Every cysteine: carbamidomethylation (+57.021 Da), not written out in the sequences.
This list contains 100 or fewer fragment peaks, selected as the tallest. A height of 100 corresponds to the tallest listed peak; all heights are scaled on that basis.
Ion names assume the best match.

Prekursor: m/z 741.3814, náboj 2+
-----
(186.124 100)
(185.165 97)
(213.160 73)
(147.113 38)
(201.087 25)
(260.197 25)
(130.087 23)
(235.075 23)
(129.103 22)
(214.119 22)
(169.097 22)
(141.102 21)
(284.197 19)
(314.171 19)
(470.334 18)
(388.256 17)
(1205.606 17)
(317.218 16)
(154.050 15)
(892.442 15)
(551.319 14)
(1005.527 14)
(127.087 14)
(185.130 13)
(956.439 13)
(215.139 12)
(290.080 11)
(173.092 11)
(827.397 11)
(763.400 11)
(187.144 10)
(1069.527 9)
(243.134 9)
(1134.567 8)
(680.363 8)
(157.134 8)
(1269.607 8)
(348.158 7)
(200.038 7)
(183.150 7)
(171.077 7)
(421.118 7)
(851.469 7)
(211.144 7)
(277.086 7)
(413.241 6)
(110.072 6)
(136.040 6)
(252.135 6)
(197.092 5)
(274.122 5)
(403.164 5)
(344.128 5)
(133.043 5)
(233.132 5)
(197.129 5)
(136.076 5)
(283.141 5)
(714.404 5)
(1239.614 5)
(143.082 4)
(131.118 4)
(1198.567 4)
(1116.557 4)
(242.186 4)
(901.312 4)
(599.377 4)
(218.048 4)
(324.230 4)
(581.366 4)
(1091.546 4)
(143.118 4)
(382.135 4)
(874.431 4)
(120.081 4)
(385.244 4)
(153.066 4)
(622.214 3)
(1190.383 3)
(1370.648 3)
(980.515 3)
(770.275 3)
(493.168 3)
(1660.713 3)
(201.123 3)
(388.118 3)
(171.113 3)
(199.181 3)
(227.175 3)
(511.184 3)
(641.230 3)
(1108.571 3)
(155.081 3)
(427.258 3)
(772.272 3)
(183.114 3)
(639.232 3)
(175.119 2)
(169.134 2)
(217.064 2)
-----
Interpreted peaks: 129.10 -> y1-H2O | 130.09 -> y1-NH3 | 136.08 -> immonium Y | 147.11 -> y1 | 185.17 -> a2 | 213.16 -> b2 | 242.19 -> y2-H2O | 260.20 -> y2 | 284.20 -> b3 | 314.17 -> int(LAE) | 317.22 -> y3 | 385.24 -> a4 | 388.26 -> y4 | 413.24 -> b4 | 427.26 -> int(LAEL) | 511.18 -> int(M[Oxidation]EYA) | 551.32 -> y5 | 680.36 -> y6 | 763.40 -> y7-CH4SO | 827.40 -> y7 | 892.44 -> y8-CH4SO | 956.44 -> y8 | 1005.53 -> y9-CH4SO | 1069.53 -> y9 | 1134.57 -> y10-CH4SO | 1198.57 -> y10 | 1205.61 -> y11-CH4SO | 1269.61 -> y11
Putative peptide: VLAELEM[Oxidation]EYAGIK (firm)
PTMs: oxidation on M7 | Chemical formula: C66H108N14O22S | Mass error: -0.1 ppm | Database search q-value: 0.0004 | Precursor neutral mass: 1480.748 Da | Residues whose order the peaks leave open: V1-L2

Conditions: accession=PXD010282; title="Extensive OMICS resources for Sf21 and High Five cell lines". Species in the dataset: Spodoptera frugiperda and Trichoplusia ni. Sample conditions: strain: Sf21; material: cells; extract: tryptic peptides, high pH reversed-phase prefractionated; method: MaxQuant Andromeda peak list, HCD FTMS. Cleavage enzyme: trypsin. Multiply charged fragments may be listed at their singly charged m/z, since the data were charge-deconvoluted.